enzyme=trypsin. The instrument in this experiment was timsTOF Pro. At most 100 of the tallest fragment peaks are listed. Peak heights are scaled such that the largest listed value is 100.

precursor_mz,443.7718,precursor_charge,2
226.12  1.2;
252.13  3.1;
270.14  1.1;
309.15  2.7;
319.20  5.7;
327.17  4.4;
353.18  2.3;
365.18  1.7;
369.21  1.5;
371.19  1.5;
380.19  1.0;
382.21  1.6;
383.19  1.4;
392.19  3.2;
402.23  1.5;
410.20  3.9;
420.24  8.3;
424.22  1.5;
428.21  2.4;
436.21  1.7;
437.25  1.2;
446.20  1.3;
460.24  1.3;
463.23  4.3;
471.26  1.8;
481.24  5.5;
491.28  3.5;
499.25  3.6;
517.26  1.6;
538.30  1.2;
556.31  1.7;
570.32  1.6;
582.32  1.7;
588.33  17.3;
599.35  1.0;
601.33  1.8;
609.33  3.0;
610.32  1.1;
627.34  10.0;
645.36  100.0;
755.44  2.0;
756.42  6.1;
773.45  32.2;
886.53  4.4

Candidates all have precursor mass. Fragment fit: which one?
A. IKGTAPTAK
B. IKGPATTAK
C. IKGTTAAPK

Candidate B: IKGPATTAK.

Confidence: 99%
Interpreted peaks:
m/z 226.12: int GPA
m/z 319.20: y3
m/z 327.17: int GPAT
m/z 371.19: int PATT
m/z 402.23: y4-H2O
m/z 420.24: y4
m/z 491.28: y5
m/z 570.32: y6-H2O
m/z 588.33: y6
m/z 627.34: y7-H2O
m/z 645.36: y7
m/z 755.44: y8-H2O
m/z 756.42: y8-NH3
m/z 773.45: y8
m/z 886.53: prec